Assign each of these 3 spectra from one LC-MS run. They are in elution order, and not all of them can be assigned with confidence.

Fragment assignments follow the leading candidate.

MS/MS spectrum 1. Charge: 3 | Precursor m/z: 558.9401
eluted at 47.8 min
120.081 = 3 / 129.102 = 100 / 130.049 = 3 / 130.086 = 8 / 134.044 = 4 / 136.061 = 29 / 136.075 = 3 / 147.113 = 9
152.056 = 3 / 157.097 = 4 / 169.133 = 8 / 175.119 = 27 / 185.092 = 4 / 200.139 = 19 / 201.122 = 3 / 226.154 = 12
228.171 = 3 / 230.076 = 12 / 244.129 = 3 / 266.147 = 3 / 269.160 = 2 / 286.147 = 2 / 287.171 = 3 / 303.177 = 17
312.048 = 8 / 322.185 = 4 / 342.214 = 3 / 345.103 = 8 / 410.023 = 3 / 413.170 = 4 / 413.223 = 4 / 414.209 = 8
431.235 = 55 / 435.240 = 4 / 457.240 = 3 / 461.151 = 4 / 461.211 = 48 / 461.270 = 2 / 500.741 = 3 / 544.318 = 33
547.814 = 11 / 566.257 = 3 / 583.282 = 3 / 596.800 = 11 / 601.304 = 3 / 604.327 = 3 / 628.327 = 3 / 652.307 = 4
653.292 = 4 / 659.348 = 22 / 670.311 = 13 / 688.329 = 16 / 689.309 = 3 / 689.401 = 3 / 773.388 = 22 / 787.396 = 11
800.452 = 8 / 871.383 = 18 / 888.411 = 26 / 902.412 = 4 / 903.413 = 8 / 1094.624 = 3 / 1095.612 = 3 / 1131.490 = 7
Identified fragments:
m/z 175.119: y1 +R
m/z 303.177: y2 +Q
m/z 431.235: y3 +Q
m/z 544.318: y4 +I
m/z 659.348: y5 +D
m/z 773.388: y6 +N
m/z 888.411: y7 +D
m/z 228.171: b2 +KV
m/z 342.214: b3 +N
m/z 457.240: b4 +N(deam)
m/z 688.329: b7 +GSS
m/z 787.396: b8 +V
m/z 902.412: b9 +D
m/z 1131.490: b11 +ND
m/z 286.147: y2-NH3
m/z 413.223: y3-H2O
m/z 414.209: y3-NH3
m/z 871.383: y7-NH3
m/z 583.282: b6-H2O
m/z 670.311: b7-H2O
m/z 230.076: int. NN(deam)
m/z 345.103: int. DND
Peptide candidates:
  KVNN(deam)GSSVDNDIQQR 95%
Chemical formula: C66H111N23O28; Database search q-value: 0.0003

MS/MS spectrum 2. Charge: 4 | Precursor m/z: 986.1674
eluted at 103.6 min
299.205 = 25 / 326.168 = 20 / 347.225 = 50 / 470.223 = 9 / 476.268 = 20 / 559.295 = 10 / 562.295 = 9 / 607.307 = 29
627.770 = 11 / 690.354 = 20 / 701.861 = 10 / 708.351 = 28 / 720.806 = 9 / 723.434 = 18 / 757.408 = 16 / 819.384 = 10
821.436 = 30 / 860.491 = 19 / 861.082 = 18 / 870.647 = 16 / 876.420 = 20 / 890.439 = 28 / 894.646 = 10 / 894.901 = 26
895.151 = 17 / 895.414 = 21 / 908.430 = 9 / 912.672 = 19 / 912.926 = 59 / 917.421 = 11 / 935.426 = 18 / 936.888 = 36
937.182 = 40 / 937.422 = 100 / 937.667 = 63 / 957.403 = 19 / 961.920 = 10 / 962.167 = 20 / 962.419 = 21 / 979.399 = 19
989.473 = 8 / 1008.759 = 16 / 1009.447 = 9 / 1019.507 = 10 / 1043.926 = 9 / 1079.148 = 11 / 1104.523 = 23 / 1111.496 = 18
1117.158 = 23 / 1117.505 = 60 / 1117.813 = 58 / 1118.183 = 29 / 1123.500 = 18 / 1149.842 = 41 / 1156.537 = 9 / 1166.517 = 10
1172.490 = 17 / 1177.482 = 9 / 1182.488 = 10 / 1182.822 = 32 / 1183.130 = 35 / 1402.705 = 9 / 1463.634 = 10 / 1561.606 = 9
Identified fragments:
m/z 347.225: y3 +SLK
m/z 476.268: y4 +E
m/z 607.307: y5 +M
m/z 708.351: y6 +T
m/z 821.436: y7 +L
m/z 627.770: y10^2 +HES(ph)
m/z 720.806: y12^2 +GE
m/z 299.205: b3 +VAK
m/z 723.434: b7
m/z 860.491: b8 +H
m/z 559.295: b10^2 +QE
m/z 701.861: b13^2 +AVD
m/z 1019.507: y9-H3PO4
m/z 326.168: int. PDL
m/z 562.295: int. PDLVH
m/z 690.354: int. PDLVHQ
Peptide candidates:
  VAKPDLVHQEAVDKEES(ph)YES(ph)SGEHES(ph)LTMESLK 25%
  VAKPDLVHQEAVDKEES(ph)YESS(ph)GEHES(ph)LTMESLK 20%
  VAKPDLVHQEAVDKEESYES(ph)S(ph)GEHES(ph)LTMESLK 15%
  VAKPDLVHQEAVDKEES(ph)Y(ph)ESSGEHES(ph)LTMESLK 10%

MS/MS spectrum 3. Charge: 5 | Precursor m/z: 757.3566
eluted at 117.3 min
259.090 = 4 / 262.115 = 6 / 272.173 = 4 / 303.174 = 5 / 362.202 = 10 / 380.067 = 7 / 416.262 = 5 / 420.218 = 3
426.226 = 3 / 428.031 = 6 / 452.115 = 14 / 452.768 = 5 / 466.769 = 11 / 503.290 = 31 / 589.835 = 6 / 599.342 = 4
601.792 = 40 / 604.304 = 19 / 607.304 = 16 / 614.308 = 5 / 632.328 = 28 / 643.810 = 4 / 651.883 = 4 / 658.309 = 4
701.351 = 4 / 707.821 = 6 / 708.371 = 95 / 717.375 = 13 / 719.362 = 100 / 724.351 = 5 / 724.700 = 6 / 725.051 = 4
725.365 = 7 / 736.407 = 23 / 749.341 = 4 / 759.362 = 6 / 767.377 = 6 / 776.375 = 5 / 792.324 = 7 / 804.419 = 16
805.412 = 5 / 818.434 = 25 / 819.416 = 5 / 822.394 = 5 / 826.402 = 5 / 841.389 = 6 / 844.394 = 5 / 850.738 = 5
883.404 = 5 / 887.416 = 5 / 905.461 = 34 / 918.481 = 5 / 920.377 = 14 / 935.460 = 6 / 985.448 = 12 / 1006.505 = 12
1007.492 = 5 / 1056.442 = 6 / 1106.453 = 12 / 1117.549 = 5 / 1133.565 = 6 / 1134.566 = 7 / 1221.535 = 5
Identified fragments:
m/z 303.174: y2 +QR
m/z 416.262: y3 +L
m/z 503.290: y4 +S
m/z 632.328: y5 +E
m/z 719.362: y6 +S
m/z 818.434: y7 +V
m/z 905.461: y8 +S
m/z 1006.505: y9 +T
m/z 599.342: b5
m/z 736.407: b6 +H
m/z 466.769: b8^2 +PV
m/z 844.394: b22^3
m/z 701.351: y6-H2O
m/z 1117.549: y10-H2O
Peptide candidates:
  KTQQLHPVLQKPS(ph)VFGDDSDDDDETSVSESLQR with an M+2 precursor 55%
  KTQQLHPVLQKPSVFGDDS(ph)DDDDETSVSESLQR with an M+2 precursor 25%

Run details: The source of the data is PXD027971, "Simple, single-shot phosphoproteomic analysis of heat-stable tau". The study covers Macaca mulatta and Rattus norvegicus. Sample details: material: dorsolateral prefrontal cortex; time: 7 years of age; age group: young; extract: heat-stable fraction, TiO2 phosphopeptide enrichment. Cleaved with trypsin. Data acquired on Q Exactive.